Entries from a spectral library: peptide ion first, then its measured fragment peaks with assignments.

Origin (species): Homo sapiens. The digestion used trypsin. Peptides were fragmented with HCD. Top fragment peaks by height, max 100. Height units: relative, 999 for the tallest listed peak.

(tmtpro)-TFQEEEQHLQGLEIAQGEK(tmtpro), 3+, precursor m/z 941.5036
110.071	999	H immonium
220.119	20	?
221.103	34	?
223.155	46	HL-CO internal
227.752	20	?
230.171	121	?
232.178	23	?
233.180	26	?
240.097	24	QE-H2O internal
241.082	40	EE-H2O internal
249.098	27	?
251.150	54	HL internal
258.108	32	QE internal
259.092	47	EE internal
266.125	19	QH internal
299.171	40	LQG internal
305.215	82	whole tag
341.198	22	?
361.198	35	?
379.208	50	QHL internal
388.288	57	?
405.720	52	?
406.263	117	b1
411.186	22	?
428.212	32	QGLE internal
451.320	300	y1
470.241	71	?
534.762	39	?
553.331	113	b2
580.363	93	y2
614.383	69	?
636.387	20	?
637.384	411	y3
644.314	23	?
644.811	49	?
645.323	81	?
653.323	202	?
658.314	60	b8-H2O++
666.817	21	?
667.320	493	b8++
678.353	33	?
681.390	196	b3
709.863	53	?
713.451	21	?
714.858	26	b9-H2O++
723.862	209	b9++
732.374	72	?
747.430	51	y4-H2O
748.416	109	y4-NH3
765.443	210	y4
773.893	33	?
778.888	20	b10-H2O++
779.385	32	b10-NH3++
782.437	28	a4
787.891	225	b10++
801.441	36	?
807.890	33	b11-NH3++
810.431	226	b4
813.959	23	y12++
816.401	243	b11++
826.533	24	?
835.481	29	?
836.479	404	y5
850.432	24	?
858.946	88	?
864.433	25	b12-NH3++
872.943	122	b12++
911.483	35	a5
923.464	25	?
928.952	49	b13-NH3++
937.464	207	b13++
939.473	235	b5
949.563	168	y6
994.006	37	b14++
1029.528	29	b15++
1040.524	58	a6
1060.593	28	y7-H2O
1067.518	30	?
1068.516	367	b6
1078.605	141	y7
1085.542	82	?
1168.580	104	a7
1178.557	51	b7-H2O
1179.544	38	b7-NH3
1191.690	47	y8
1195.568	33	?
1196.573	703	b7
1248.711	161	y9
1289.620	29	?
1305.636	34	a8
1331.678	20	?
1333.639	96	b8
1334.188	33	?
1358.765	28	y10-H2O
1359.750	64	y10-NH3
1376.772	75	y10
1418.679	20	?
1446.725	30	b9
1489.850	46	y11
1574.782	22	b10
Reliability: 99%

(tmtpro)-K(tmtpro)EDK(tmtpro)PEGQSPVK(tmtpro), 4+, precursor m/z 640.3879
110.071	62	?
169.133	108	?
230.170	393	?
232.177	92	?
233.180	204	?
305.215	219	whole tag
324.225	112	y3++
369.262	56	b1++
388.289	129	?
451.320	798	y1
471.967	79	b4+++
486.304	55	?
487.303	59	?
491.296	386	b3++
547.333	136	b6+++
550.388	255	y2
566.341	79	b7+++
599.694	79	?
609.026	217	b8+++
627.380	85	?
628.704	108	?
629.381	68	?
632.033	83	?
636.131	57	precursor-NH3++++
638.036	271	b9+++
647.441	999	y3
707.449	116	b4++
734.474	398	y4
740.428	71	?
742.435	56	?
743.438	59	?
752.111	78	?
771.451	67	?
776.126	59	?
777.126	98	?
789.479	195	y9++
794.131	103	?
799.477	146	?
799.806	526	?
800.137	862	?
819.461	61	?
820.463	71	?
820.995	53	?
821.447	136	?
824.462	84	?
826.467	94	?
832.966	112	?
835.476	75	?
844.482	52	?
845.502	53	y5-NH3
867.478	63	?
875.985	66	?
878.489	70	?
913.037	139	b8++
919.553	213	y6
942.559	58	?
956.553	126	b9++
974.544	68	?
976.550	58	?
981.586	259	b3
1047.594	75	?
1083.614	88	?
1086.623	64	?
1109.629	83	?
1113.631	70	?
1117.642	165	?
1118.635	400	?
1119.633	538	?
1121.655	131	?
1122.644	263	?
1124.651	429	?
1127.644	61	y8-H2O
1128.631	55	y8-NH3
1134.636	54	?
1145.647	279	y8
1417.817	78	?
2075.126	61	?
2078.117	71	?
2090.142	56	?
2093.177	58	?
Reliability: 99%

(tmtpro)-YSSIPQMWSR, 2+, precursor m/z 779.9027
110.071	202	?
112.087	50	R-NH3 immonium
115.087	70	?
116.070	24	?
120.081	39	?
136.076	70	Y immonium
155.743	27	?
155.855	42	?
155.967	44	?
156.077	30	?
158.092	50	y1-NH3
159.091	135	W immonium
175.119	234	y1
198.124	23	?
226.118	251	?
227.752	55	?
230.172	157	?
232.178	37	?
233.182	49	?
245.124	50	y2-NH3
262.151	40	y2
290.131	40	?
305.216	154	whole tag
318.126	44	?
323.226	28	?
357.159	168	PQM internal
369.263	29	?
405.278	55	?
414.175	31	?
418.296	30	?
431.202	49	y3-NH3
433.274	158	?
440.284	96	a1
448.229	59	y3
451.320	78	?
468.279	106	b1
473.307	22	?
503.321	54	?
515.241	46	?
543.238	89	PQMW internal
545.865	23	?
546.367	61	?
555.309	63	b2
559.864	57	?
560.365	86	?
562.244	33	y4-NH3
568.342	54	?
579.267	47	y4
581.344	32	?
596.336	197	?
598.369	23	?
614.348	46	a3
624.334	73	b3-H2O
627.897	36	?
630.268	57	PQMWS internal
641.394	28	?
641.896	92	?
642.341	252	b3
648.282	23	?
665.299	24	?
681.425	38	?
709.421	213	?
711.365	57	?
727.429	103	a4
737.416	74	b4-H2O
744.349	61	?
755.426	360	b4
762.432	38	?
770.329	39	?
770.901	38	precursor-H2O++
787.354	230	y6-NH3
804.380	315	y6
917.465	60	y7
980.535	69	b6
1004.496	93	y8
1091.527	204	y9
1111.574	40	b7
1254.591	76	?
1311.606	30	?
1326.624	26	?
1329.636	114	?
1371.661	29	?
1380.651	46	?
1383.654	68	?
1384.657	111	?
1385.657	119	?
1386.657	142	?
1396.671	123	?
1397.660	231	?
1398.660	258	?
1399.659	275	?
1400.669	315	?
1401.670	732	?
1402.674	903	?
1403.678	999	?
1403.905	25	?
1404.460	32	?
1428.668	29	?
1429.669	38	?
1430.670	58	?
Reliability: 99%

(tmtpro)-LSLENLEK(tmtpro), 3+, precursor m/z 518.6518
110.071	65	?
120.081	128	?
136.075	66	?
155.118	22	?
155.162	40	?
156.166	49	?
161.185	32	?
162.182	52	?
169.061	18	?
175.118	20	?
181.060	21	?
183.112	102	?
200.139	129	NL-CO internal
211.108	18	?
215.139	96	LE-CO internal
226.082	152	EN-H2O internal
227.066	28	?
227.746	35	?
228.134	31	NL internal
229.118	25	?
230.171	118	?
232.178	23	?
233.180	44	?
241.082	21	?
243.133	116	LE internal
244.092	60	EN internal
281.680	45	y2-H2O++
294.144	170	?
305.215	201	whole tag
312.155	32	?
323.224	18	?
357.178	19	LEN internal
364.252	25	?
374.236	60	?
377.294	19	?
388.288	75	?
390.304	45	a1
392.247	364	?
404.283	49	?
405.287	87	?
406.261	22	?
418.299	262	b1
419.259	148	?
424.288	19	?
434.258	23	?
450.319	28	?
451.320	982	y1
452.283	91	?
470.259	32	LENL internal
475.320	92	?
477.335	130	a2
480.357	18	?
487.320	121	b2-H2O
487.796	29	?
491.352	65	?
501.337	26	?
504.356	55	?
505.330	999	b2
515.354	20	?
532.342	241	?
536.373	85	?
562.352	200	y2-H2O
563.300	29	?
579.362	18	?
580.363	792	y2
590.421	105	a3
615.345	69	?
617.416	30	?
618.414	837	b3
627.327	18	?
627.827	21	?
645.428	96	?
646.431	105	?
665.357	18	?
665.418	33	?
666.420	45	?
681.387	21	?
693.362	21	?
693.443	120	y3
697.387	50	?
703.431	22	?
711.374	31	?
713.412	29	?
716.396	24	?
719.459	60	a4
744.388	91	?
747.456	631	b4
759.517	29	?
790.472	26	?
794.462	26	?
796.465	19	?
807.490	48	y4
816.478	20	?
833.506	67	a5
843.496	18	b5-H2O
844.481	18	b5-NH3
861.500	451	b5
908.550	18	?
919.508	28	y5-NH3
972.495	19	?
Reliability: 99%

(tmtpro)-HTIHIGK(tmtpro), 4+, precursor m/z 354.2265
110.071	999	H immonium
111.069	11	?
114.055	15	?
115.052	27	?
120.069	11	?
120.081	33	?
122.060	26	?
156.076	14	?
166.061	16	?
167.081	58	?
173.034	12	?
173.071	18	?
175.119	48	?
187.144	22	?
188.649	12	?
191.045	44	?
194.146	11	?
194.649	17	?
195.076	98	?
195.656	11	?
197.128	57	?
201.123	24	?
207.142	11	?
207.643	282	?
208.072	33	?
212.102	14	?
213.087	79	?
221.640	65	b1++
223.155	52	IH-CO internal
225.123	11	?
225.663	13	?
226.165	22	y1++
227.748	11	?
230.171	38	?
230.646	15	?
231.098	29	?
232.178	15	?
233.182	19	?
240.098	13	?
241.082	63	?
248.194	17	?
249.824	53	?
251.150	52	IH internal
255.828	38	?
263.159	38	b2-H2O++
272.164	60	b2++
281.178	34	?
288.203	39	?
293.522	10	?
304.210	30	?
305.215	198	whole tag
305.704	57	?
312.178	14	?
314.710	23	?
319.701	19	b3-H2O++
321.183	23	?
322.242	22	?
322.707	28	?
334.187	14	TIH-H2O internal
337.140	16	?
345.709	30	?
348.206	11	?
352.198	38	TIH internal
374.234	30	?
376.289	39	?
379.746	30	y4++
383.239	43	?
387.287	15	?
388.231	18	b4-H2O++
388.288	27	?
397.236	41	b4++
401.286	22	?
404.284	24	?
414.279	31	a1
416.752	12	?
418.301	19	?
421.312	27	?
425.261	23	?
442.275	73	b1
449.310	11	?
450.318	208	?
451.321	287	y1
460.286	13	?
499.293	36	?
507.340	11	?
508.342	311	y2
515.327	11	a2
525.311	37	b2-H2O
543.322	100	b2
561.349	35	?
579.360	11	?
601.343	12	?
610.402	36	?
611.349	19	?
612.381	14	?
621.424	57	y3
628.412	39	a3
638.395	69	b3-H2O
656.406	107	b3
757.453	16	?
Reliability: 99%